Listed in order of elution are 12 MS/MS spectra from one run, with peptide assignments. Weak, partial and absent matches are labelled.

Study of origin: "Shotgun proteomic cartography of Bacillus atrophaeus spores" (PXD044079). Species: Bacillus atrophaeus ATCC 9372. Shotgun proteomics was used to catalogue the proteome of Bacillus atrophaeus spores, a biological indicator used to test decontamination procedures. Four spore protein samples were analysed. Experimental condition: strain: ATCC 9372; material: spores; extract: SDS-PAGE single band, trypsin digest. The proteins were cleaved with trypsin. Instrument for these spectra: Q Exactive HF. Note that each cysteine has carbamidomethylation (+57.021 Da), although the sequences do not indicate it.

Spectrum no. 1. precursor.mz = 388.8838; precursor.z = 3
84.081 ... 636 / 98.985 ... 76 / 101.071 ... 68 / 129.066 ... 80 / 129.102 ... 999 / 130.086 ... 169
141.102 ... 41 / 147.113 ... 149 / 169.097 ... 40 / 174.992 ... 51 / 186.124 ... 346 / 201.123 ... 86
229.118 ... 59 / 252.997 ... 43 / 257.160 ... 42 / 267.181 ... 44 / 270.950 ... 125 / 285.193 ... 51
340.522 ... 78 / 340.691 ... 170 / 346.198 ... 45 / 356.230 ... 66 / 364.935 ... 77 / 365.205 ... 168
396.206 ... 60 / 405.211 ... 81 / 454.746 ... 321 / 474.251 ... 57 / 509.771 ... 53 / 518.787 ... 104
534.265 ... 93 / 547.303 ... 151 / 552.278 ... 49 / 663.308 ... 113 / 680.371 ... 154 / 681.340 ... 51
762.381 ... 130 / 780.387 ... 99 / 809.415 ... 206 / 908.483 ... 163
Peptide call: AGKVEYRVDK 0.99
Calculated mass: 1163.6299 Da
Precursor error: -0.3 ppm
Organism: Bacillus atrophaeus
Assignments:
* 84.081 = imm(K-NH3)
* 101.071 = a2
* 129.066 = b2
* 129.102 = y1-H2O
* 130.086 = y1-NH3
* 147.113 = y1
* 257.160 = b3
* 285.193 = int(GKV)
* 340.691 = y5^2+
* 346.198 = y8^3+
* 356.230 = b4
* 365.205 = y9^3+
* 396.206 = y6-H2O^2+
* 405.211 = y6^2+
* 454.746 = y7^2+
* 509.771 = b9^2+
* 518.787 = y8^2+
* 534.265 = int(YRVD)
* 547.303 = y9^2+
* 680.371 = y5
* 809.415 = y6
* 908.483 = y7

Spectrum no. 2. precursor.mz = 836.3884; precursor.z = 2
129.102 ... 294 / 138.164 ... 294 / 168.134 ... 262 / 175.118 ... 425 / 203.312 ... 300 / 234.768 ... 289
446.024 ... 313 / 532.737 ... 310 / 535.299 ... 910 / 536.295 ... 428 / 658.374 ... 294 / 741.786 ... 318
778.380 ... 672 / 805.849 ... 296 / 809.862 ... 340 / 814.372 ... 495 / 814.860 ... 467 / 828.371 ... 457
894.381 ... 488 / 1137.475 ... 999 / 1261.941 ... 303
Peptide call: TYGVSRDDQDAFAAR 0.60; or another sequence or form 0.40
Assignments:
* 175.118 = y1
* 535.299 = y5
* 778.380 = y7
* 894.381 = b8
* 1137.475 = b10

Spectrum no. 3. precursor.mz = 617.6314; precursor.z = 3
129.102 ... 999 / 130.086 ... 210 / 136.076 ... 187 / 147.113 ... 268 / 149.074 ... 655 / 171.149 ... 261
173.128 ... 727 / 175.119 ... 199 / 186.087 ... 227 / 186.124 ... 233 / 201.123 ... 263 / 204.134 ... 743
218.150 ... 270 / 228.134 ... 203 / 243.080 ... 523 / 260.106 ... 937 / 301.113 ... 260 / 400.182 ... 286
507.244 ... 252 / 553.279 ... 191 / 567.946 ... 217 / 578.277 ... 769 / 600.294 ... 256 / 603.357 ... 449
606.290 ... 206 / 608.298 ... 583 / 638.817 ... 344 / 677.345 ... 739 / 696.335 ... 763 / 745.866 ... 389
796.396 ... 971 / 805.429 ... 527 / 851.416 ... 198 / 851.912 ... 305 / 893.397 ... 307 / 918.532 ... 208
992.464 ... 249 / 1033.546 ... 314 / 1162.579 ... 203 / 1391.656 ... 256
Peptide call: MQTVDNEDIKVATSDGK 0.99
Calculated mass: 1849.8728 Da
Precursor error: -0.2 ppm
Organism: Bacillus atrophaeus
Assignments:
* 129.102 = y1-H2O
* 130.086 = y1-NH3
* 147.113 = y1
* 173.128 = int(TV-CO)
* 186.124 = y2-H2O
* 201.123 = int(TV)
* 204.134 = y2
* 243.080 = b2-NH3
* 260.106 = b2
* 507.244 = y5
* 578.277 = y6
* 638.817 = y12^2+
* 677.345 = y7
* 696.335 = y13^2+
* 745.866 = y14^2+
* 796.396 = y15^2+
* 805.429 = y8
* 851.416 = y16-H2O^2+
* 851.912 = y16-NH3^2+
* 918.532 = y9
* 1033.546 = y10
* 1162.579 = y11
* 1391.656 = y13

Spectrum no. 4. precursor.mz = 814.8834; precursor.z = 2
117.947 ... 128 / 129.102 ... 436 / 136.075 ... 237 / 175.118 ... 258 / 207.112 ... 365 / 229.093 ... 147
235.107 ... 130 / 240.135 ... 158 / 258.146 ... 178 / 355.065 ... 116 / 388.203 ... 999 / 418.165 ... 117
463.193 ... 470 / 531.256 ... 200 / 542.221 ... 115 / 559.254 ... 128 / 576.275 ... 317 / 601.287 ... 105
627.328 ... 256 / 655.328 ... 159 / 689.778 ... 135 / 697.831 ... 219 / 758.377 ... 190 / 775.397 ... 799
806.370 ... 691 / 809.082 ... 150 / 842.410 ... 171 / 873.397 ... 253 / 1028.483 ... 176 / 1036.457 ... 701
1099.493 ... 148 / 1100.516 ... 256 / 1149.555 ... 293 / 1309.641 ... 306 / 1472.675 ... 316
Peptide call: SFNNIYDMAQNRR 0.90
Calculated mass: 1627.7525 Da
Precursor error: -0.2 ppm
Organism: Bacillus atrophaeus
Assignments:
* 136.075 = imm(Y)
* 175.118 = y1
* 207.112 = a2
* 229.093 = int(NN)
* 235.107 = b2
* 388.203 = y6^2+
* 463.193 = b4
* 559.254 = b5-NH3
* 576.275 = b5
* 627.328 = y5-NH3
* 697.831 = y11^2+
* 758.377 = y6-NH3
* 775.397 = y6
* 806.370 = precursor-NH3^2+
* 873.397 = y7-NH3
* 1036.457 = y8-NH3

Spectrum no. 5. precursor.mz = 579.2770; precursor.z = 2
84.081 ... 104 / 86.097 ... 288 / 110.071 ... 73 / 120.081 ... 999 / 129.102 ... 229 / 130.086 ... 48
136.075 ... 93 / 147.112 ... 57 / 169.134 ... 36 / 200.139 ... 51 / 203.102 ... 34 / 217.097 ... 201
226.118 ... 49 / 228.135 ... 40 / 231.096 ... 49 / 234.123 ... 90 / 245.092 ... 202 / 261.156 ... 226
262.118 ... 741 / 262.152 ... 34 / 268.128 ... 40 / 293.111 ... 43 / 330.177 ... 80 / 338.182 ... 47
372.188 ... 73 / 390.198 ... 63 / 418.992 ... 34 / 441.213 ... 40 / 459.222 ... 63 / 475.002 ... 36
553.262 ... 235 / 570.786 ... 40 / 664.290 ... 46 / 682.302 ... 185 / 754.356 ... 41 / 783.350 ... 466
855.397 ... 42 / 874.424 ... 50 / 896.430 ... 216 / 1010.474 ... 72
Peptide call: FNITEYENK 0.99
Calculated mass: 1156.5401 Da
Precursor error: -0.5 ppm
Organism: Bacillus atrophaeus
Assignments:
* 84.081 = imm(K-NH3)
* 86.097 = imm(L/I)
* 120.081 = imm(F)
* 129.102 = y1-H2O
* 130.086 = y1-NH3
* 136.075 = imm(Y)
* 147.112 = y1
* 200.139 = int(NI-CO)
* 203.102 = int(TE-CO)
* 228.135 = int(NI)
* 231.096 = int(TE)
* 234.123 = a2
* 245.092 = b2-NH3
* 261.156 = y2
* 262.118 = b2
* 268.128 = y4-H2O^2+
* 293.111 = int(EY)
* 372.188 = y3-H2O
* 390.198 = y3
* 459.222 = b4-NH3
* 553.262 = y4
* 664.290 = y5-H2O
* 682.302 = y5
* 783.350 = y6
* 896.430 = y7
* 1010.474 = y8

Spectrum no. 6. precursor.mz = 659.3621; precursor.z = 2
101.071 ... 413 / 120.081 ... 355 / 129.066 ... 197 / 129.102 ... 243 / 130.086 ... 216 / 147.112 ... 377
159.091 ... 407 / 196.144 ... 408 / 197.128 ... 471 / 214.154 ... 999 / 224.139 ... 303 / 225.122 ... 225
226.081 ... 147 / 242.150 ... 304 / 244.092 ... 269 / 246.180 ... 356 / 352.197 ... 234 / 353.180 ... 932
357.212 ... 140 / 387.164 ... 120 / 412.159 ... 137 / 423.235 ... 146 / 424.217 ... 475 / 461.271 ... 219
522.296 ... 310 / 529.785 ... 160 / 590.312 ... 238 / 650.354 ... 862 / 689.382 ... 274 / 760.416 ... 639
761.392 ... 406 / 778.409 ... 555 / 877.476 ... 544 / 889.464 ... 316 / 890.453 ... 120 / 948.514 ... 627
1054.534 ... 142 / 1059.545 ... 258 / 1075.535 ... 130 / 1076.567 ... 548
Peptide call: QIQAVQQFEVK 0.99
Calculated mass: 1316.7089 Da
Precursor error: +0.6 ppm
Organism: Bacillus atrophaeus
Assignments:
* 101.071 = a1
* 120.081 = imm(F)
* 129.102 = y1-H2O
* 130.086 = y1-NH3
* 147.112 = y1
* 214.154 = a2
* 224.139 = b2-H2O
* 225.122 = b2-NH3
* 242.150 = b2
* 246.180 = y2
* 352.197 = b3-H2O
* 353.180 = b3-NH3
* 357.212 = y3-H2O
* 423.235 = b4-H2O
* 424.217 = b4-NH3
* 522.296 = y4
* 529.785 = y9-H2O^2+
* 650.354 = y5
* 778.409 = y6
* 877.476 = y7
* 948.514 = y8
* 1054.534 = b9-H2O
* 1059.545 = y9-NH3
* 1076.567 = y9
Probable co-eluting peptide: ENWEAVESQVK [z=2] - b2 244.092, y4 461.271, y5 590.312, y6 689.382, y7 760.416, y8 889.464, y9 1075.535

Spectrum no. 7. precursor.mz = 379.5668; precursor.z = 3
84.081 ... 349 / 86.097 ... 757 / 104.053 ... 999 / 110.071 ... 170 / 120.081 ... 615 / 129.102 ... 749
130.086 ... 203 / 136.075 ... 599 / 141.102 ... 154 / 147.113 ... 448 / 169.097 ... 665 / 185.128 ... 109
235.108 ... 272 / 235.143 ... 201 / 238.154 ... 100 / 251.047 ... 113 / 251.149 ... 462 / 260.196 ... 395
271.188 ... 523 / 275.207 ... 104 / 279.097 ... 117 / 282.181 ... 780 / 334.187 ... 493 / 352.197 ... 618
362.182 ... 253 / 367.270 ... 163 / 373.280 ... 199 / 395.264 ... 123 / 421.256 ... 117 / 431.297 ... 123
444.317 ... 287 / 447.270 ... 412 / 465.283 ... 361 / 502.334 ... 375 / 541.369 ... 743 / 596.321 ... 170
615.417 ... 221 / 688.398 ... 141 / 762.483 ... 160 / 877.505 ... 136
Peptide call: IHTLMPAIIK 0.99
Calculated mass: 1135.6787 Da
Precursor error: -0.1 ppm
Organism: Bacillus atrophaeus
Assignments:
* 84.081 = imm(K-NH3)
* 86.097 = imm(L/I)
* 104.053 = imm(M)
* 110.071 = imm(H)
* 129.102 = y1-H2O
* 130.086 = y1-NH3
* 141.102 = int(PA-CO)
* 147.113 = y1
* 169.097 = int(PA)
* 185.128 = int(AI)
* 251.149 = b2
* 260.196 = y2
* 271.188 = y5^2+
* 282.181 = int(PAI)
* 334.187 = b3-H2O
* 352.197 = b3
* 373.280 = y3
* 395.264 = int(PAII)
* 444.317 = y4
* 447.270 = b4-H2O
* 465.283 = b4
* 541.369 = y5
* 596.321 = b5
Probable co-eluting peptide: VYDFLAGVKK [z=3] - y2 275.207, y4 431.297, y5 502.334, y6 615.417, y7 762.483

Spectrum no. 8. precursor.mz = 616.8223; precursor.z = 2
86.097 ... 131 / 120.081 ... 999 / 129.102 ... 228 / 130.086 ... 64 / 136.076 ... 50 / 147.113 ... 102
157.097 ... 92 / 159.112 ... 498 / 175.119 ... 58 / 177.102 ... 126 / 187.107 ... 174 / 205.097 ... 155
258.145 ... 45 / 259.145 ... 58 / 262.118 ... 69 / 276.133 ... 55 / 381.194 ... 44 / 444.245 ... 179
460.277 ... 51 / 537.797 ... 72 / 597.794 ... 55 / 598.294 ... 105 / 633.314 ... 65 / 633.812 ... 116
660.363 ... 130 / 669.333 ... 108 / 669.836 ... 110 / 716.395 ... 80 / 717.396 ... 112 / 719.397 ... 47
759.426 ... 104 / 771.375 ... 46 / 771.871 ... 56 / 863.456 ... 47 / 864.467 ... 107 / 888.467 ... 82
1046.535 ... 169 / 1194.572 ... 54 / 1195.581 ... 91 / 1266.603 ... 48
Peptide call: SVSAEVAEAIEK 0.99
Calculated mass: 1231.6296 Da
Precursor error: +0.4 ppm
Organism: Bacillus atrophaeus
Assignments:
* 86.097 = imm(L/I)
* 129.102 = y1-H2O
* 130.086 = y1-NH3
* 147.113 = y1
* 159.112 = a2
* 187.107 = b2
* 258.145 = y2-H2O
* 460.277 = y4
* 660.363 = y6
* 759.426 = y7
* 888.467 = y8
* 1046.535 = y10

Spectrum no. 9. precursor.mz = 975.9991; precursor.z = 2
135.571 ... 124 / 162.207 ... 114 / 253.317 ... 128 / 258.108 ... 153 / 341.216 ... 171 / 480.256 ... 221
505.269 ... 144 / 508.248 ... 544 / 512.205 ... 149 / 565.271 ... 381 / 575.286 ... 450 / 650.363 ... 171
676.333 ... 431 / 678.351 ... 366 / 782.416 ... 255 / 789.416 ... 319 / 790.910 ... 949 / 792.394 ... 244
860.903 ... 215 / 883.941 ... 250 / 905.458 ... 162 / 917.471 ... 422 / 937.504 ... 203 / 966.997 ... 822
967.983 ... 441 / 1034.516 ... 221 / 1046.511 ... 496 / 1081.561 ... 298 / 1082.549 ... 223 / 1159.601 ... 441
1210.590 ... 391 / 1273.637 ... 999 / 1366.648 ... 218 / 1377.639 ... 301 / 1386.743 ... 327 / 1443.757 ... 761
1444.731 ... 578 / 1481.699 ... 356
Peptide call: LAGEHGINLEQITGTGAGGR 0.99
Calculated mass: 1949.9919 Da
Precursor error: -4.2 ppm
Organism: Bacillus atrophaeus
Assignments:
* 258.108 = int(EQ)
* 341.216 = int(INL)
* 480.256 = a5
* 508.248 = b5
* 565.271 = b6
* 575.286 = y7
* 676.333 = y8
* 678.351 = b7
* 789.416 = y9
* 790.910 = y16^2+
* 792.394 = b8
* 883.941 = y18^2+
* 917.471 = y10
* 966.997 = precursor-H2O^2+
* 1034.516 = b10
* 1046.511 = y11
* 1159.601 = y12
* 1273.637 = y13
* 1386.743 = y14
* 1443.757 = y15

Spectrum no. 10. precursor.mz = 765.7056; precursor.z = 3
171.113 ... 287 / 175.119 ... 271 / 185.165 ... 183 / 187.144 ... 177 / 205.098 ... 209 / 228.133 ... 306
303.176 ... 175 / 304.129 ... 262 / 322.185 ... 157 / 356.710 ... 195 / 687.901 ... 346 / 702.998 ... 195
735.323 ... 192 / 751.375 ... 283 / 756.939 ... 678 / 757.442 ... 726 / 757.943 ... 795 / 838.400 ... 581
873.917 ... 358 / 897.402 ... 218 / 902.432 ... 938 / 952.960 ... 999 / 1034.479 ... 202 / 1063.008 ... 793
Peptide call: AVGYTGAGTVEFIYDYREQR 0.90
Calculated mass: 2294.0968 Da
Precursor error: -0.8 ppm
Organism: Bacillus atrophaeus
Assignments:
* 171.113 = b2
* 175.119 = y1
* 228.133 = b3
* 303.176 = y2
* 751.375 = y5
* 838.400 = y13^2+
* 873.917 = y14^2+
* 902.432 = y15^2+
* 952.960 = y16^2+
* 1034.479 = y17^2+
* 1063.008 = y18^2+

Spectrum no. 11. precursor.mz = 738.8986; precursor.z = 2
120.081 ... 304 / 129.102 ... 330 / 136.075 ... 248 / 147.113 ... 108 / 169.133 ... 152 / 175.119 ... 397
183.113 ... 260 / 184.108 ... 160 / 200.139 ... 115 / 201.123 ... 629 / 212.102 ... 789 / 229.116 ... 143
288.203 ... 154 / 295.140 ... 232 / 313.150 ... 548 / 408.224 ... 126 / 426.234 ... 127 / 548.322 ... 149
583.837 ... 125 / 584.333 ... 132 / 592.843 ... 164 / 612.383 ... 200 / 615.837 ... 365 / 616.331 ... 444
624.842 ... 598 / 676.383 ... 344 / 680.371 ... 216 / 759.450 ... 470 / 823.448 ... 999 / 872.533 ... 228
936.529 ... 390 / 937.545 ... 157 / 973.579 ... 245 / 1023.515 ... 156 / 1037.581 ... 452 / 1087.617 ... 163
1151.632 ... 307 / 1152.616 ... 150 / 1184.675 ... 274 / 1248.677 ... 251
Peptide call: EVPNTLFQM(ox)LLR 0.99
Calculated mass: 1475.7806 Da
Precursor error: +1.4 ppm
Organism: Bacillus atrophaeus
Assignments:
* 120.081 = imm(F)
* 175.119 = y1
* 184.108 = int(PN-CO)
* 201.123 = a2
* 212.102 = int(PN)
* 229.116 = b2
* 288.203 = y2
* 295.140 = int(PNT-H2O)
* 313.150 = int(PNT)
* 426.234 = int(PNTL)
* 548.322 = y4
* 592.843 = y10-CH4SO^2+
* 612.383 = y5-CH4SO
* 615.837 = y10-H2O^2+
* 616.331 = y10-NH3^2+
* 624.842 = y10^2+
* 676.383 = y5
* 759.450 = y6-CH4SO
* 823.448 = y6
* 872.533 = y7-CH4SO
* 936.529 = y7
* 973.579 = y8-CH4SO
* 1037.581 = y8
* 1151.632 = y9
* 1184.675 = y10-CH4SO
* 1248.677 = y10

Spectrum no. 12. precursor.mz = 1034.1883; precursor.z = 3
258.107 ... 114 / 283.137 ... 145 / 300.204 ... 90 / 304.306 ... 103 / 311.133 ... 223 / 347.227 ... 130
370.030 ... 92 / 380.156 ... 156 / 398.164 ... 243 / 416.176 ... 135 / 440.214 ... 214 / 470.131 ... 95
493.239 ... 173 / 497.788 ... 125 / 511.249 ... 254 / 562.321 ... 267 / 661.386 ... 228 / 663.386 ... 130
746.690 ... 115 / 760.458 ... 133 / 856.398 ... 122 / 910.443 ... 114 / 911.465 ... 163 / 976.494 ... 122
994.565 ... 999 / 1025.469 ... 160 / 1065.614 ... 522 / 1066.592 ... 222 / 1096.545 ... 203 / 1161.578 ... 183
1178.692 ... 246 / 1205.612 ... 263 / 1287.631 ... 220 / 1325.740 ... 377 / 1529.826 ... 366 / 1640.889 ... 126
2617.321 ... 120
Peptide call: EAGASLYSLQEMYQGFFLAPHVVSQSLK 0.90
Calculated mass: 3099.5376 Da
Precursor error: +1.8 ppm
Organism: Bacillus atrophaeus
Assignments:
* 258.107 = b3
* 311.133 = b4-H2O
* 347.227 = y3
* 398.164 = b5-H2O
* 416.176 = b5
* 497.788 = y9^2+
* 511.249 = b6-H2O
* 562.321 = y5
* 661.386 = y6
* 663.386 = y12^2+
* 760.458 = y7
* 976.494 = y17^2+
* 994.565 = y9
* 1065.614 = y10
* 1096.545 = y19-NH3^2+
* 1161.578 = y20^2+
* 1178.692 = y11
* 1325.740 = y12
* 1529.826 = y14
* 1640.889 = y15-NH3